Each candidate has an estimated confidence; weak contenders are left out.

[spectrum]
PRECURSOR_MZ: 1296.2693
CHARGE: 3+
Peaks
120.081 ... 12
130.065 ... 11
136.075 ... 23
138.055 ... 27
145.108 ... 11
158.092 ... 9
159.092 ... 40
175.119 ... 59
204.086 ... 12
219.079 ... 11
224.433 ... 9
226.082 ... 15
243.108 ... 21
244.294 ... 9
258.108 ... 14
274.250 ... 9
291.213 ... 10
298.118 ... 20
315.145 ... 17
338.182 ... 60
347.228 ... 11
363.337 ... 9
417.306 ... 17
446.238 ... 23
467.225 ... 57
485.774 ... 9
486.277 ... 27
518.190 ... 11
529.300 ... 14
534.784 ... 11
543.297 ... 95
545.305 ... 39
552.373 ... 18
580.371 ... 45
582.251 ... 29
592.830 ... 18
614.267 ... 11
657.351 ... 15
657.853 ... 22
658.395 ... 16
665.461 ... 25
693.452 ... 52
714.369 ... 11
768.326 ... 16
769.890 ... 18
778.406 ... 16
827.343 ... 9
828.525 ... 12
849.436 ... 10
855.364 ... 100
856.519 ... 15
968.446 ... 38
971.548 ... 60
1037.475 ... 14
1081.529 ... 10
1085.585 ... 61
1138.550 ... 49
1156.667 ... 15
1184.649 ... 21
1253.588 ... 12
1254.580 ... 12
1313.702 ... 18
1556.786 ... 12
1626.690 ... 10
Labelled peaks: y1 (175.119), y2 (338.182), y3 (467.225), y4 (582.251), y5 (768.326), y6 (855.364), y7 (968.446), y8 (1081.529), y9 (1138.550), y10 (1253.588), b1 (417.306), b2 (580.371), b3 (693.452), b3^2 (347.228), b4 (856.519), b5 (971.548), b5^2 (486.277), b6 (1085.585), b6^2 (543.297), b7 (1184.649), b7^2 (592.830), b8 (1313.702), b8^2 (657.351), b9^2 (714.369), b10^2 (778.406), y1-NH3 (158.092), b6-NH3^2 (534.784), b10-NH3^2 (769.890), a2 (552.373), a3 (665.461), a4 (828.525), a7 (1156.667), int(NQ) (243.108), int(QE) (258.108), int(QW) (315.145), int(SWDE) (518.190), imm F (120.081), imm Y (136.075), imm W (159.092), intact tag (145.108), b8^2 iso1 (657.853)
Best hit: (+144.10)-K(+144.10)YIYDNVENQWQEFDMNQDGLISWDEYR
Match confidence: very strong
Elemental formula: C169[13C]6H248N42[15N]2O55S; Monoisotopic mass: 3885.7824 Da; Intensity explained: 79%; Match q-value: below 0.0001; Protein: Calumenin (Calu, Q6XLQ8); Residues: 103-130; Precursor neutral mass: 3885.786 Da; Stretches of unproven order: W11-Q18

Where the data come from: Species: Mus musculus. Sample conditions: material: sperm; itraq mix: Cmtm4 knockout and wild type. Digest: trypsin. Analysis was carried out on Q Exactive.